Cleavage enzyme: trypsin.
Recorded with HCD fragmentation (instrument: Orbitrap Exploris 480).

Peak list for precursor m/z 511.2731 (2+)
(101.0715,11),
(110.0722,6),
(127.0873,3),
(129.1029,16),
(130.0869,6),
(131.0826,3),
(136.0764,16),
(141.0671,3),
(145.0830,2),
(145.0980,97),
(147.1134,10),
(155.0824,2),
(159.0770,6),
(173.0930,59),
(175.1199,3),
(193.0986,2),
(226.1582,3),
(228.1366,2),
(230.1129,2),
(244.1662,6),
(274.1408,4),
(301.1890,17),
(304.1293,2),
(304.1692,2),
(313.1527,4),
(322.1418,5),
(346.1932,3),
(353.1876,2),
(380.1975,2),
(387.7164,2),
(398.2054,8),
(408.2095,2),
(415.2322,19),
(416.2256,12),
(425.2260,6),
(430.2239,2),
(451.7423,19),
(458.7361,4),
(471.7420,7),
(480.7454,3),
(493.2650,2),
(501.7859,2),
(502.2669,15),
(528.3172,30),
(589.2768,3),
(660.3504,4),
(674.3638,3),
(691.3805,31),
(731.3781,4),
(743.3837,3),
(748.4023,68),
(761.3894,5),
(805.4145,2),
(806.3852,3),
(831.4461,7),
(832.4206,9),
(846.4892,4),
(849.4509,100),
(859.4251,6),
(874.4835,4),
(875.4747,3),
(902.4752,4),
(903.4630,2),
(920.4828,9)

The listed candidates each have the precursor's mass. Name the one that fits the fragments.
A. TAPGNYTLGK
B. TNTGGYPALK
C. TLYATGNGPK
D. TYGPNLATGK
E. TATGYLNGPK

It's E: TATGYLNGPK. Matched fragment ions of the b and y series: 5 for A, 2 for B, 5 for C, 3 for D and 13 for E.

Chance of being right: 0.99
Annotation: y1-H2O (129.1029), y1-NH3 (130.0869), int. TG-CO (131.0826), Y immonium (136.0764), int. TG-H2O (141.0671), a2 (145.0980), y1 (147.1134), b2-H2O (155.0824), int. TG (159.0770), b2 (173.0930), y2-H2O (226.1582), int. LN (228.1366), int. ATG (230.1129), y2 (244.1662), b3 (274.1408), y3 (301.1890), int. TGY-H2O (304.1293), b4-H2O (313.1527), int. TGY (322.1418), y6²⁺ (346.1932), y4-NH3 (398.2054), y4 (415.2322), y8-H2O²⁺ (416.2256), y8²⁺ (425.2260), y9-H2O²⁺ (451.7423), precursor-H2O²⁺ (502.2669), y5 (528.3172), y6 (691.3805), y7-NH3 (731.3781), y7 (748.4023), y8-H2O (831.4461), y8-NH3 (832.4206), y8 (849.4509), y9-H2O (902.4752), y9-NH3 (903.4630), y9 (920.4828)